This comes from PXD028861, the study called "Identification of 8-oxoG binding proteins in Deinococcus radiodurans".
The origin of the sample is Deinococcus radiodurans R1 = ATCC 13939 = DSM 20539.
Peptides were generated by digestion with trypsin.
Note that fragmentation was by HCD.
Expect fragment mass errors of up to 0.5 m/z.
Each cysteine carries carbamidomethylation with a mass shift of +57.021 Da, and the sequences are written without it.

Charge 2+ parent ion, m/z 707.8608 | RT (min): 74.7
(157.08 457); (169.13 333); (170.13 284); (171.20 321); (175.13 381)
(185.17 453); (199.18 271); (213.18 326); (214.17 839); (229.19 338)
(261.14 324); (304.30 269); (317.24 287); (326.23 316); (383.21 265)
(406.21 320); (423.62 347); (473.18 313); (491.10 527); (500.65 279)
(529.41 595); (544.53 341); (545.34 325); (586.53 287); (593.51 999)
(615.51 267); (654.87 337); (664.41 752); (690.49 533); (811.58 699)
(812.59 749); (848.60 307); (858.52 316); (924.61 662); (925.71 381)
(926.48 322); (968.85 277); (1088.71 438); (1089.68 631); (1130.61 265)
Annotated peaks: 157.08 [y_1-H2O], 175.13 [y_1], 213.18 [b_2-H2O], 383.21 [y_3], 406.21 [y_7²⁺], 473.18 [b_4-H2O], 491.10 [b_4], 586.53 [b_5-H2O], 593.51 [y_5], 664.41 [y_6], 811.58 [y_7], 924.61 [y_8], 925.71 [y_8 isotope]
Proposed peptide: ETMEIFAPLAHR
Confidence in the match: 99%
Elemental formula: C63H99N17O18S
Precursor error: -0.3 ppm
Matched intensity: 38%
Bond coverage: 6 of 11
Source protein: GTP pyrophosphokinase (DR_1838, Q9RTC7)
Protein positions: 204-215
Species: Deinococcus radiodurans
Residues whose order the peaks leave open: E1-E4, P8-L9, A10-H11